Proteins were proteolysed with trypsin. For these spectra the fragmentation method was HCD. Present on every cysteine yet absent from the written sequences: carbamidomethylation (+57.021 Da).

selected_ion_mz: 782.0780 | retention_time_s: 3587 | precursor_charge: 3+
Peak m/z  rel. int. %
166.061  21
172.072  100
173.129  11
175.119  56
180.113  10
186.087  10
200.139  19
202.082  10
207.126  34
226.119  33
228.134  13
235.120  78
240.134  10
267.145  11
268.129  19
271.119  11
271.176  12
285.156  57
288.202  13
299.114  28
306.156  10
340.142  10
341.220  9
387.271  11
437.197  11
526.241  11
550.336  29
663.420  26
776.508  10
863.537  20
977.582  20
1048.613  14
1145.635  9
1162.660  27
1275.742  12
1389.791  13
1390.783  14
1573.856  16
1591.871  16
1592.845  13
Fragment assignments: 172.072 b2, 175.119 y1, 186.087 internal NA, 200.139 internal NI-CO, 202.082 internal NS, 207.126 internal PH-CO, 228.134 internal NI, 235.120 internal PH, 267.145 b3-H2O, 268.129 b3-NH3, 271.176 y2-NH3, 285.156 b3, 288.202 y2, 306.156 internal APH, 340.142 internal HW[Oxidation], 387.271 y3, 437.197 internal PHW[Oxidation], 526.241 b9-H2O^2+, 550.336 y4, 663.420 y5, 776.508 y6, 863.537 y7, 977.582 y8, 1048.613 y9, 1145.635 y10-NH3, 1162.660 y10, 1275.742 y11, 1389.791 y12, 1390.783 y12 M+1, 1573.856 y13-H2O, 1591.871 y13
Best hit: NGIYAPHW[Oxidation]NINANSLLYVIR
P(correct): 85%
Not ruled out: something unlisted 15%
Molecular formula: C108H162N30O29
Mass error: -0.1 ppm
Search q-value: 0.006
Measured neutral mass: 2343.212 Da